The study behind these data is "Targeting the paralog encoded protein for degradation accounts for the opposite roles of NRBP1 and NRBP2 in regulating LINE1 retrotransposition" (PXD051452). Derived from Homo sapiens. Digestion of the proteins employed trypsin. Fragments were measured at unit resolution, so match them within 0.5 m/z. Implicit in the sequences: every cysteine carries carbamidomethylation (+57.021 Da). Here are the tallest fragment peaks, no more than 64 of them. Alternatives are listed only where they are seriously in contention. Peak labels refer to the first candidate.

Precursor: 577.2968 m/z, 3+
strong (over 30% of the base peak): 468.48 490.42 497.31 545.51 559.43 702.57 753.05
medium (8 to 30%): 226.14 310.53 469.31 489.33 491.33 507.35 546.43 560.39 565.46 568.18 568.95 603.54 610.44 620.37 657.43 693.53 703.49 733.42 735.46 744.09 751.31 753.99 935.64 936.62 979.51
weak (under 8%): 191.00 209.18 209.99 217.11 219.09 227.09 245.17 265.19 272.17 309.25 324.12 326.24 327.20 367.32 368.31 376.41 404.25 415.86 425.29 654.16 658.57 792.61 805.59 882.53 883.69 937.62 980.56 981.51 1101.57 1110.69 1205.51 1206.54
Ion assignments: 404.25 = y_3+ +TRK, 620.37 = y_5+ +SE, 735.46 = y_6+ +D, 882.53 = y_7+ +F, 979.51 = y_8+ +P, 490.42 = y_8++, 1205.51 = y_10+ +PE, 603.54 = y_10++, 654.16 = y_11++ +T, 702.57 = y_12++ +P, 753.05 = y_13++ +T, 226.14 = b_2+ +(+26)-AK, 327.20 = b_3+ +T, 751.31 = b_7+, 376.41 = b_7++, 1110.69 = b_10+ +PFD, 792.61 = b_14++, 693.53 = y_12-H2O++, 744.09 = y_13-H2O++, 209.18 = b_2-NH3+, 309.25 = b_3-H2O+, 507.35 = b_5-H2O+, 733.42 = b_7-H2O+, 367.32 = b_7-H2O++, 415.86 = b_8-H2O++, 489.33 = b_9-H2O++, 497.31 = a_5+, 883.69 = y_7+ 13C, 980.56 = y_8+ 13C
Hits:
#1 (+26)-AKTPTPEPFDSETRK	probable, 85%
Mods: an acetaldehyde adduct on the N-terminus; Theoretical neutral mass: 1728.8683 Da; Bonds covered: 10 of 14; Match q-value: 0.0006; Protein: Nuclear receptor-binding protein 2 (NRBP2, Q9NSY0); Position in protein: 407-421; Species: Homo sapiens; Order taken from the database: A1-K2, P6-E7, S11-E12, T13-R14